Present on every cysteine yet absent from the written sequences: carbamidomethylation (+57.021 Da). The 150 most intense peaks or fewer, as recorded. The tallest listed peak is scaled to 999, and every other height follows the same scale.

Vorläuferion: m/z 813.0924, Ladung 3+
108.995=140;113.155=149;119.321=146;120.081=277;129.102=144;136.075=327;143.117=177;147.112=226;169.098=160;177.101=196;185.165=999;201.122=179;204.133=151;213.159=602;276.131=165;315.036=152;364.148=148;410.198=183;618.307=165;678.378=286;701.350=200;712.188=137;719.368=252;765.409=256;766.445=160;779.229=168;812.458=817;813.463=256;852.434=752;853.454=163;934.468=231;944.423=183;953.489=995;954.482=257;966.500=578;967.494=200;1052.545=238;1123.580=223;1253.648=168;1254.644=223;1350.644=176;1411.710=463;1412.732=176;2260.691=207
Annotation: 147.112 y1 +K, 678.378 y6, 765.409 y7 +S, 852.434 y8 +S, 953.489 y9 +T, 1052.545 y10 +V, 1123.580 y11 +A, 719.368 b7, 701.350 b7-H2O, 129.102 a2, 120.081 immonium F
Interpretation: VGTISFNPVADNVAVTSSGDFLVK (0.90)
PTMs: none | Monoisotopic mass: 2436.2537 Da | Mass error: +0.7 ppm | Bond coverage: 8 of 23 | Protein: Coronin-A (corA, P27133) | Position in protein: 132-155

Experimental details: Species listed for the study: Dictyostelium discoideum and Salmonella enterica subsp. enterica serovar Typhimurium str. 14028S. Proteins were proteolysed with trypsin. Spectra were recorded on Q Exactive using HCD fragmentation.